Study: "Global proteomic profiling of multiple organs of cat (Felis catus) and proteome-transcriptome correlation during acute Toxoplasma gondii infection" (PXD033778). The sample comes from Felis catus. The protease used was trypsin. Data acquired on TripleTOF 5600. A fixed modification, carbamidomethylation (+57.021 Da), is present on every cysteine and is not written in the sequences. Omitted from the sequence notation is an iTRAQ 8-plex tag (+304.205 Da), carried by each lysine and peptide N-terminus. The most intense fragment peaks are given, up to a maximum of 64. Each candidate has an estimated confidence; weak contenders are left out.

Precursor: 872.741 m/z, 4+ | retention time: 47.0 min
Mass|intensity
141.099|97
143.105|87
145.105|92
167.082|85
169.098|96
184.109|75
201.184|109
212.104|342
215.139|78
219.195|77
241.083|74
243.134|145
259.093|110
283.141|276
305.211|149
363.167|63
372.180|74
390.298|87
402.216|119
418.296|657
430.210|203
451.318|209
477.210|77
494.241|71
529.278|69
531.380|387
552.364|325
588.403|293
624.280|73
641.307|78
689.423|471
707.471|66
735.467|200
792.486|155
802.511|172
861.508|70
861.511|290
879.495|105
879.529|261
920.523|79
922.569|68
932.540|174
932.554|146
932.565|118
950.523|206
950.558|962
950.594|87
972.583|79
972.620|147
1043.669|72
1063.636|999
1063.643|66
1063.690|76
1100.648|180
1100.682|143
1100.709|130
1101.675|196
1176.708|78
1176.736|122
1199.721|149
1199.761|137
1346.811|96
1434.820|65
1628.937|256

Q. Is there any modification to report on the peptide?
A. Nope.

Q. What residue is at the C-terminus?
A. Lysine, written K.

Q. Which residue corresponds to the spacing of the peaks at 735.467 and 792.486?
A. The spacing of 57.019 matches glycine (G), whose residue mass is 57.021.

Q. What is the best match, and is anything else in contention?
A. IIGFGSALLEEVDPNPANFVGAGIIHTK
Assignment confidence: almost certain
Competing matches: n/a

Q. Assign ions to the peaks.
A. internal PA 169.10; internal PN-CO 184.11; internal PN 212.10; internal LE-CO 215.14; internal EE-H2O 241.08; internal LE 243.13; internal EE 259.09; internal NPA 283.14; tag ion 305.21; internal FGSA 363.17; internal LEE 372.18; a1+ 390.30; b1+ 418.30; internal PANF 430.21; y1+ 451.32; internal PANFV 529.28; b2+ 531.38; y2+ 552.36; b3+ 588.40; internal PNPANF 641.31; y3+ 689.42; a4+ 707.47; b4+ 735.47; b5+ 792.49; y4+ 802.51; b6-H2O+ 861.51; b6+ 879.53; y15++ 920.52; a7+ 922.57; b7-H2O+ 932.55; b7+ 950.56; y6+ 972.62; y7+ 1043.67; b8+ 1063.64; y8+ 1100.68; b9+ 1176.74; y9+ 1199.76; y10+ 1346.81; b11+ 1434.82; y13+ 1628.94

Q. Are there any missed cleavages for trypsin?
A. There are none.

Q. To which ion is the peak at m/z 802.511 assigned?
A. m/z 802.511 is due to y4+, that is, the last 4 residues (IHTK), charge 1+.

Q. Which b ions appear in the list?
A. b1, b2, b3, b4, b5, b6, b7, b8, b9 and b11.